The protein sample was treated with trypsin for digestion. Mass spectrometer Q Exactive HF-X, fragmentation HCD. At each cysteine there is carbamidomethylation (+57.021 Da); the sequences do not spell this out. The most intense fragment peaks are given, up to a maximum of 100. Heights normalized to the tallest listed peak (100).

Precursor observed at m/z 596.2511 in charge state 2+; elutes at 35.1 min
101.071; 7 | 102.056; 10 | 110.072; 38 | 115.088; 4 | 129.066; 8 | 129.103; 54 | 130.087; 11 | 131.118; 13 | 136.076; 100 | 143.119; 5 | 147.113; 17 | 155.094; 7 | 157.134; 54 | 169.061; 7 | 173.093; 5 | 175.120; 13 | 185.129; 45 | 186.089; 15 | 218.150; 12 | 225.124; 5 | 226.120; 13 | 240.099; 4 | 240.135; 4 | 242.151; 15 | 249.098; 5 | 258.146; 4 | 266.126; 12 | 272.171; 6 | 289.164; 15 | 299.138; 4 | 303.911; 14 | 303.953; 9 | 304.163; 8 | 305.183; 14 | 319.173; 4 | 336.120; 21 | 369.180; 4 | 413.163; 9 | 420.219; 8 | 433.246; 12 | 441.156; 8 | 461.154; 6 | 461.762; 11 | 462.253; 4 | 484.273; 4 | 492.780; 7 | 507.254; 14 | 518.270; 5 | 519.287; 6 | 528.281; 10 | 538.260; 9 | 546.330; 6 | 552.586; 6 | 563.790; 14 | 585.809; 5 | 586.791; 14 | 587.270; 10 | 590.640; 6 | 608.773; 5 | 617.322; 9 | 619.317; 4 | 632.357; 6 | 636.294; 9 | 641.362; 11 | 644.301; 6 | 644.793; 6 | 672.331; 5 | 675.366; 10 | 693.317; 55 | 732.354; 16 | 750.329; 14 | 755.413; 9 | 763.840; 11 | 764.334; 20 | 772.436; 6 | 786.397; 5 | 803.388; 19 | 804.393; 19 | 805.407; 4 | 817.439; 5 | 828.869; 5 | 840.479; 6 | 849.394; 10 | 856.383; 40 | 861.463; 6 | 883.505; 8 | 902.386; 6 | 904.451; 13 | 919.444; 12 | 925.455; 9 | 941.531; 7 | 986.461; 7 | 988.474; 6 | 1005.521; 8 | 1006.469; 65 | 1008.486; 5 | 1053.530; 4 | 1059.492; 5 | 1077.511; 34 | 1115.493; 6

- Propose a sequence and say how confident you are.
  DGYYGESTSGR (99%)

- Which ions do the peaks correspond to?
  175.120 y1
319.173 y3
420.219 y4
507.254 y5
636.294 y6
693.317 y7
856.383 y8
336.120 b3
102.056 Imm-E
136.076 Imm-Y
Probable co-eluting peptide: IASDEEIQGTK (2+, m/z 595.80): y1 147.113, b2 185.129, y3 305.183, y5 546.330, y6 675.366, y8 919.444, y9 1006.469, y10 1077.511